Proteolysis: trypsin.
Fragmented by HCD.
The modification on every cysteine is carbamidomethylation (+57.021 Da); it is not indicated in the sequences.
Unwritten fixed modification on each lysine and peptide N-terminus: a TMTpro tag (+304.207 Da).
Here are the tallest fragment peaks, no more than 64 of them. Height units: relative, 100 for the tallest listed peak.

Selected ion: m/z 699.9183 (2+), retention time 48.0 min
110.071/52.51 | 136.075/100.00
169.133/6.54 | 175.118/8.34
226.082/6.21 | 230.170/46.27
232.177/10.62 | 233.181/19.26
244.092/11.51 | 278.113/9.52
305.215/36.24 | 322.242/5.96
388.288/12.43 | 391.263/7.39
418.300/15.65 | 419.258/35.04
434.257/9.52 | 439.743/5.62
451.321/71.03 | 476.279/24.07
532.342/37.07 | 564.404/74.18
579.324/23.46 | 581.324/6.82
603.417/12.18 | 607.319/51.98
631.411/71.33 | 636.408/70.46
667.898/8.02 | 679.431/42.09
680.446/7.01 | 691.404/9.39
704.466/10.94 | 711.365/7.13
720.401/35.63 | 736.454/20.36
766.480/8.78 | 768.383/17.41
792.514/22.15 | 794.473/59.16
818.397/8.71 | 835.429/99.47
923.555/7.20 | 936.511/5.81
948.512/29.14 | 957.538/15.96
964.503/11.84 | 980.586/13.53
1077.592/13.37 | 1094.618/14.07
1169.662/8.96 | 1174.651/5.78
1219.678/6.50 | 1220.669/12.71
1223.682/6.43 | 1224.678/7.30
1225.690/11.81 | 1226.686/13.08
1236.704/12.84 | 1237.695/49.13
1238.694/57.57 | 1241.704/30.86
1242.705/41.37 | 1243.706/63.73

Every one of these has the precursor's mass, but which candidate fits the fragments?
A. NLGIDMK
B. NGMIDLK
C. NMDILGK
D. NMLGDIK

Which one? B, NGMIDLK. Looking at matched b and y ions, we get 6 for A, 11 for B, 4 for C and 9 for D.

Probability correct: 99%
Explained peaks: 451.321: y1; 564.404: y2; 679.431: y3; 792.514: y4; 923.555: y5; 419.258: b1; 476.279: b2; 607.319: b3; 720.401: b4; 835.429: b5; 948.512: b6; 818.397: b5-NH3; 391.263: a1; 579.324: a3; 691.404: parent-NH3²⁺; 305.215: tag ion